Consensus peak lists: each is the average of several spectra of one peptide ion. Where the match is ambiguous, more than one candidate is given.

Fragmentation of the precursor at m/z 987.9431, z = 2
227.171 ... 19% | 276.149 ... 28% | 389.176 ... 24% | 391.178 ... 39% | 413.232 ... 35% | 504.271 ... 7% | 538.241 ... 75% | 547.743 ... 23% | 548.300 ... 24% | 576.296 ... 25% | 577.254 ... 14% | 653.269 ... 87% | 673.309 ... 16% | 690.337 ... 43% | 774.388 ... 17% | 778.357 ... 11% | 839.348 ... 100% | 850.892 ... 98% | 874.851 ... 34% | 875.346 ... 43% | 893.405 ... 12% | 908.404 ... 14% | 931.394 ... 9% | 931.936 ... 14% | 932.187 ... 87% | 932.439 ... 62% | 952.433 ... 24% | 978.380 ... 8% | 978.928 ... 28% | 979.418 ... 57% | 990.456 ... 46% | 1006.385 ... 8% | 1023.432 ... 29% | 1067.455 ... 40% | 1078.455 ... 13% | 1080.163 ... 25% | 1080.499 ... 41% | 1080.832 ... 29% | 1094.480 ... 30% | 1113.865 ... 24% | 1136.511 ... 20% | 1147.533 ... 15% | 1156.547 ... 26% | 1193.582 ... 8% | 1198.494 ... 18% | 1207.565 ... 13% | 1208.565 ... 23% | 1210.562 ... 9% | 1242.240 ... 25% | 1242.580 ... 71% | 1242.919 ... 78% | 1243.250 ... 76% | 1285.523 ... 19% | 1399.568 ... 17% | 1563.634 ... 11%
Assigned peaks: 276.149 y2; 391.178 y3; 538.241 y4; 653.269 y5; 839.348 y6; 952.433 y7; 1067.455 y8; 1198.494 y9; 1285.523 y10; 1399.568 y11; 874.851 y14++; 931.394 y15++; 227.171 b2; 413.232 b4; 576.296 b5; 690.337 b6; 908.404 b8; 1023.432 b9; 1136.511 b10; 673.309 b6-NH3; 548.300 a5; 978.928 precursor-H2O++; 979.418 precursor-NH3++; 875.346 y14++ isotope
Call: LIADYNSMDIWDFN(deam)EK - near certain
Theoretical neutral mass: 1973.8717 Da
Explained intensity: 47%
Bonds covered: 13 of 15
Order taken from the database: A3-D4, E15-K16

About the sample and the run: Taxon: Zea mays. Fragmentation method: CID.